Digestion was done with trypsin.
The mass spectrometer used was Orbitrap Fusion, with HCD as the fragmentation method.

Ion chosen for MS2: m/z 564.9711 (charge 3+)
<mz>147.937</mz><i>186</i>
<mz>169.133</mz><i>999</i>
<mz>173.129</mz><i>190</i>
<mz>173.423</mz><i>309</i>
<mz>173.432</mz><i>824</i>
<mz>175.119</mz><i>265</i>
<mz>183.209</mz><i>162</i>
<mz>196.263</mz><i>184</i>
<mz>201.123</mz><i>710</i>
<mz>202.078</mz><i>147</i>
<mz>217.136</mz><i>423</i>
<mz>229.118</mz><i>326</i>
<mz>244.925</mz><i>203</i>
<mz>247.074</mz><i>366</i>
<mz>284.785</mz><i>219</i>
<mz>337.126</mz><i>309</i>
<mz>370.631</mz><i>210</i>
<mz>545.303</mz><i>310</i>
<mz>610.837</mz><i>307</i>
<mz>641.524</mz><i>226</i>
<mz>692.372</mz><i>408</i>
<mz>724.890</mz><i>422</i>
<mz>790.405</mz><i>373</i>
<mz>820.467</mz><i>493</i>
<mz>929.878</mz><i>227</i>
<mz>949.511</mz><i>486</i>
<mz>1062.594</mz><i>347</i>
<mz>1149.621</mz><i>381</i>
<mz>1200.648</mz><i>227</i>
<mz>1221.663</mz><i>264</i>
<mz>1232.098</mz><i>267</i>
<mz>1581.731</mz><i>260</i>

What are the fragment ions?
y1 175.119; y4 545.303; y5 692.372; y6 820.467; y7 949.511; y8 1062.594; y9 1149.621; y10++ 610.837; y12++ 724.890; y13++ 790.405; a2 217.136

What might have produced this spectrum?
IMDIASLEKFLQER
Estimated probability: 99%
Runners-up: none

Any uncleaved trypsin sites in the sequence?
The peptide has 1, after K9.

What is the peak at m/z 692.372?
m/z 692.372 is identified as y5, representing the last 5 residues (FLQER), charge 1+.

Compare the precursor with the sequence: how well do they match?
-0.1 ppm, based on a calculated m/z of 564.9712.

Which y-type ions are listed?
y1, y4, y5, y6, y7, y8, y9, y10, y12 and y13.